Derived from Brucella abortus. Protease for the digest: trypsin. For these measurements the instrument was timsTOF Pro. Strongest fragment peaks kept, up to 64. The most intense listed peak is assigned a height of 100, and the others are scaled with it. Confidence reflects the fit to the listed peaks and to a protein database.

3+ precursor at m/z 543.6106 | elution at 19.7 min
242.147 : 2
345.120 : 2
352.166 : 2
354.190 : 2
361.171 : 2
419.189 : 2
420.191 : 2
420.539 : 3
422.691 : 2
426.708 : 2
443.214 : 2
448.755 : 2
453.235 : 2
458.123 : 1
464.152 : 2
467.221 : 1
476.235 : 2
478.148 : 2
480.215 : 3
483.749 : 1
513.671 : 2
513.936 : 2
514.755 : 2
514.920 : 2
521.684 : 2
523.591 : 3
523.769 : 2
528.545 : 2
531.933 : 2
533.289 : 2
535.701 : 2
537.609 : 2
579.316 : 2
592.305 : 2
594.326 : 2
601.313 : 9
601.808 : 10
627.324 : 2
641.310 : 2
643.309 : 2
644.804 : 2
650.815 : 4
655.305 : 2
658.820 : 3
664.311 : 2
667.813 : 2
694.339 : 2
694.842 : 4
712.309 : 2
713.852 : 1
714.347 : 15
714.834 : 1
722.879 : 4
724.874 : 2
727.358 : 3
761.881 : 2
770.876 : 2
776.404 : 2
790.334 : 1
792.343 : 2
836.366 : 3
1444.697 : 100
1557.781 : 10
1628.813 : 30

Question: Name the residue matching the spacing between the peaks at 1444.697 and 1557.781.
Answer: Subtraction gives 113.084, which matches the residue mass of leucine or isoleucine (L/I) (113.084).

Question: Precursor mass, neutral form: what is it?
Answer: Taking the proton mass 1.00728 off the m/z and then multiplying by 3 gives 1627.810 Da.

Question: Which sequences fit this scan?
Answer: ALGADHVINYREDR
ID confidence: 0.99

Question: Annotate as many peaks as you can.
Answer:
1444.697: y12+
1628.813: precursor+
714.347: y12-NH3++
1557.781: y13+
601.313: y9++
658.820: y10++
592.305: y9-H2O++
694.339: y11++
770.876: y13-NH3++
523.769: y8-H2O++
361.171: y5-NH3++
242.147: b3+
537.609: precursor-H2O+++
426.708: y6++
419.189: y3+
713.852: y12-H2O++

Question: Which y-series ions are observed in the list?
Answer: y3, y6, y9, y10, y11, y12 and y13.